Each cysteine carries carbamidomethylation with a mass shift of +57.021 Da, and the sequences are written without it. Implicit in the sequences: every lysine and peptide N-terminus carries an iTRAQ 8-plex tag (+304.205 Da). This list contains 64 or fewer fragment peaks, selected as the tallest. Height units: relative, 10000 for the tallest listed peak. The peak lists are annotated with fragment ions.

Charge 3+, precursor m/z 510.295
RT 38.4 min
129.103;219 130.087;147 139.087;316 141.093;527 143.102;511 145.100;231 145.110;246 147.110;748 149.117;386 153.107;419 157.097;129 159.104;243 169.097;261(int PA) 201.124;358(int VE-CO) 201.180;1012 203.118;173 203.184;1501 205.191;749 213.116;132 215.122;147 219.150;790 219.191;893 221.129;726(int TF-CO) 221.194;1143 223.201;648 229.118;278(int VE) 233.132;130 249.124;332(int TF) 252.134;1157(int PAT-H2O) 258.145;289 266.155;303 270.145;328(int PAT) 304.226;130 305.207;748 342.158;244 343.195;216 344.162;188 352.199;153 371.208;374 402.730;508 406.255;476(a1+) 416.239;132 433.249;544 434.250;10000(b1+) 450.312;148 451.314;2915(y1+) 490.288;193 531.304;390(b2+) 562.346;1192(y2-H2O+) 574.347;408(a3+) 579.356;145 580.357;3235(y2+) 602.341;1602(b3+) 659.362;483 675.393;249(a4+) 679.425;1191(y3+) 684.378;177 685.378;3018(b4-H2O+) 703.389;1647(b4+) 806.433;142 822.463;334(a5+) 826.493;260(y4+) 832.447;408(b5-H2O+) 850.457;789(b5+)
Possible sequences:
1) EPATFVEK (firm)
Formula: C56[13C]14H113N15[15N]2O20 | Theoretical neutral mass: 1527.8758 Da | Intensity explained: 66% | Backbone bonds with an ion: 7 of 7 | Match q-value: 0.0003 | Precursor neutral mass: 1527.863 Da | Order not shown by the fragments: none

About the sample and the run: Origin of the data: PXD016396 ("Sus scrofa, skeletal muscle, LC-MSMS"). The sample was taken from Sus scrofa domesticus. Recorded for this sample: run type: fraction series; strain: Duroc x Landrace x Large White crossbred; material: longissimus dorsi skeletal muscle; multiplexed diets: control (1.31% lysine), lysine deficiency (0.83% lysine), lysine rescue, pooled reference; fraction: 8. Protease: trypsin. Instrument: Orbitrap Fusion (fragmentation by HCD).